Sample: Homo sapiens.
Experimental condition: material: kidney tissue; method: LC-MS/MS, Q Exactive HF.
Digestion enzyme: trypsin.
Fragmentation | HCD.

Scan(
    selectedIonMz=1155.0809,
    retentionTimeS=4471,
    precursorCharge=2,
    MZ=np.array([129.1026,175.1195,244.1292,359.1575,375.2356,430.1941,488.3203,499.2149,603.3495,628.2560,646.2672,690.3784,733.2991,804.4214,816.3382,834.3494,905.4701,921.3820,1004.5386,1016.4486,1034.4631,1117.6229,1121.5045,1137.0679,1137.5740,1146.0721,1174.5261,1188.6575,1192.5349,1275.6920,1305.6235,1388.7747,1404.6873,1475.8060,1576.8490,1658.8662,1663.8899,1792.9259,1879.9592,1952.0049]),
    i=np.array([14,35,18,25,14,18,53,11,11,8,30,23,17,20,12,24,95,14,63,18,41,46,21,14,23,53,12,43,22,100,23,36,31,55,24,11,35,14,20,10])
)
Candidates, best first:
1. KDDASESTSLSALVTNSDLSLR (secure, 99%)
Mods: none | Formula: C94H161N27O40 | Precursor mass error: +3.4 ppm | Organism: Homo sapiens | Measured neutral mass: 2308.147 Da | Residues whose order the peaks leave open: K1-D2, S20-L21
Assigned peaks: y1 175.12, b2 244.13, b3 359.16, y3 375.24, b4 430.19, y4 488.32, b5-H2O 499.21, y5 603.35, b6-H2O 628.26, b6 646.27, y6 690.38, b7 733.30, y7 804.42, b8-H2O 816.34, b8 834.35, y8 905.47, b9 921.38, y9 1004.54, b10-H2O 1016.45, b10 1034.46, y10 1117.62, b11 1121.50, prec-H2O 2+ 1146.07, b12-H2O 1174.53, y11 1188.66, b12 1192.53, y12 1275.69, b13 1305.62, y13 1388.77, b14 1404.69, y14 1475.81, y15 1576.85, y16 1663.89, y17 1792.93, y18 1879.96